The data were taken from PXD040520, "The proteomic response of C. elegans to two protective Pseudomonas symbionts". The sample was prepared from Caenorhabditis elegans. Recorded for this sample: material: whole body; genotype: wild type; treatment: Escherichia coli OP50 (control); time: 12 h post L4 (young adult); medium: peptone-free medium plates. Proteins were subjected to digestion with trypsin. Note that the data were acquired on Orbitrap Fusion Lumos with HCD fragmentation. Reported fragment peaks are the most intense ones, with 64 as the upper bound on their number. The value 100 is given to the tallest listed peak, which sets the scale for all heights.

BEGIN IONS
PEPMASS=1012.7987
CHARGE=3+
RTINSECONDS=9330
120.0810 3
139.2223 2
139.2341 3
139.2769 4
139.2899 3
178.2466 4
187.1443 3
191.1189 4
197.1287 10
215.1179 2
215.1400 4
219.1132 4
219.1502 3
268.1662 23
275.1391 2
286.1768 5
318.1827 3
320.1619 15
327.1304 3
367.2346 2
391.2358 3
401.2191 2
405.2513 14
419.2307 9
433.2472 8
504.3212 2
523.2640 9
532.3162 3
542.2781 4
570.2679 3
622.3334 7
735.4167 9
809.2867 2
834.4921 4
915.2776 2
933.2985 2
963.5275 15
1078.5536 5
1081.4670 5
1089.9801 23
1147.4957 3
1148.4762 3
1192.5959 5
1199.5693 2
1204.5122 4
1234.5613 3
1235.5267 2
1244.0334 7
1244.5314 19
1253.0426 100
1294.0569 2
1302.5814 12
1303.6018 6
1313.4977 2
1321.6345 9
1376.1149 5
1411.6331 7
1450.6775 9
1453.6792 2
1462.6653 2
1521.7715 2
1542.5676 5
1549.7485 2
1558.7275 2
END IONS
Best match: ITAFVPNDGC[Carbamidomethyl]LNFVEENDEVLVSGFGR and a potassium ion in place of a proton (+37.956 Da), position not fixed by the fragments [90%]
Explained peaks:
- Imm-F, 120.0810
- a2, 187.1443
- int. AF-CO, 191.1189
- b2-H2O, 197.1287
- y2-NH3, 215.1179
- b2, 215.1400
- int. AF, 219.1132
- b3-H2O, 268.1662
- b3, 286.1768
- int. AFV, 318.1827
- int. TAF, 320.1619
- a4, 405.2513
- int. TAFV, 419.2307
- b4, 433.2472
- a5, 504.3212
- y5, 523.2640
- b5, 532.3162
- y6, 622.3334
- y7, 735.4167
- y8, 834.4921
- y9, 963.5275
- y10, 1078.5536
- y20^2, 1147.4957
- y11, 1192.5959
- y21^2, 1204.5122
- y22-H2O^2, 1244.0334
- y22-NH3^2, 1244.5314
- y22^2, 1253.0426
- y23-NH3^2, 1294.0569
- y23^2, 1302.5814
- y12, 1321.6345
- y24^2, 1376.1149
- y25^2, 1411.6331
- y13, 1450.6775
- y14, 1549.7485